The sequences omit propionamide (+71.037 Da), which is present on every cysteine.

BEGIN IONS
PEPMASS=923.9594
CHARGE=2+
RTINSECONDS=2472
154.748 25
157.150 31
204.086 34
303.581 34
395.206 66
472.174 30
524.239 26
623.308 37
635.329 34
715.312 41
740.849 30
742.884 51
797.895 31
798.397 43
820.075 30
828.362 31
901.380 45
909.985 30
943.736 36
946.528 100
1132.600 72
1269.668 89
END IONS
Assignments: 395.206 = y3 | 524.239 = y4 | 623.308 = y5 | 946.528 = y8 | 1132.600 = y10 | 1269.668 = y11 | 635.329 = y11^2 | 742.884 = y13^2 | 715.312 = b6 | 901.380 = b8 | 797.895 = y14-H2O^2 | 798.397 = y14-NH3^2
Match: AYQSQHGEPLLVEYGR
P(correct): 0.90
Mods: none | Molecular formula: C82H123N23O26 | Theoretical neutral mass: 1845.9010 Da | Mass error: +1.8 ppm | Matched intensity: 67% | Cleavages seen: 7 of 15 | Precursor neutral mass: 1845.904 Da

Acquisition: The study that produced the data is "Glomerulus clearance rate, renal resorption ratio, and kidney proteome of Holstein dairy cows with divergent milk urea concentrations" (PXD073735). Source species: Bos taurus. Sample conditions: strain: German Holstein; material: kidney cortex and medulla; medium: total mixed ration, 15% crude protein. Protease used: trypsin. Source instrument: Q Exactive HF.